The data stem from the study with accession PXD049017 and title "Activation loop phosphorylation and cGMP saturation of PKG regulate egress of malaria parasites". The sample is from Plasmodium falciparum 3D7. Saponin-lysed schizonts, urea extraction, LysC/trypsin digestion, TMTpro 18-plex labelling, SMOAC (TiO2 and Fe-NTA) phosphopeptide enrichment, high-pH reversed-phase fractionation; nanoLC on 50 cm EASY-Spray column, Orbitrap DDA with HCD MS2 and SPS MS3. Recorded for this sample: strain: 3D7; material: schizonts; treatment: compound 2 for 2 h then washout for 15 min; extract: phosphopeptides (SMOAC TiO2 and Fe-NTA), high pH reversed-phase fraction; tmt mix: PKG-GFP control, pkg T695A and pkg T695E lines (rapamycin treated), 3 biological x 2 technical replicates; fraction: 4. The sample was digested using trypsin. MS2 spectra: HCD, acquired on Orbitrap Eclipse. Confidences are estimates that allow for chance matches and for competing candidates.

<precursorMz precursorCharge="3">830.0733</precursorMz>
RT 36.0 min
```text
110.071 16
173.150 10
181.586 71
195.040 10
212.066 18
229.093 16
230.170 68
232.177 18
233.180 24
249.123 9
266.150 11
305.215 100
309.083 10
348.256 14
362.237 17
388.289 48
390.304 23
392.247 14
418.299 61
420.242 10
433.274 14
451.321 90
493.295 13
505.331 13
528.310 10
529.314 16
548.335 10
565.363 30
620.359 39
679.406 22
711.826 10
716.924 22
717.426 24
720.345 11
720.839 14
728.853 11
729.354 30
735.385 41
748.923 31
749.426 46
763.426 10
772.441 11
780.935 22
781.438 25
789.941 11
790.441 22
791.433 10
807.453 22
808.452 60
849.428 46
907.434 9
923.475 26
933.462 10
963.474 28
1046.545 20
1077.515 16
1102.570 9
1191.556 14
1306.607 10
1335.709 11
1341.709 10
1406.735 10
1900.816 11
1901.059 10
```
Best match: [TMTpro]-LSDDNNNNNM[Oxidation]IDENNK[TMTpro], probability 0.90
Mods: a TMTpro tag on the N-terminus, oxidation on M10 and a TMTpro tag on K16
Calculated monoisotopic mass: 2487.1793 Da
Backbone bonds with an ion: 13 of 15
From protein: Myosin-specific chaperone UNC, putative (PF3D7_1420200, Q8ILP8)
Position in protein: 76-91
Organism: Plasmodium falciparum
Measured neutral mass: 2487.198 Da
Peak identities: 305.215 is intact tag, 451.321 is y1, 418.299 is b1, 808.452 is y4, 849.428 is b5, 735.385 is b4, 620.359 is b3, 565.363 is y2, 963.474 is b6, 923.475 is y5, 390.304 is a1, 679.406 is y3, 790.441 is y4-H2O, 1077.515 is b7, 1191.556 is b8, 505.331 is b2, 548.335 is y2-NH3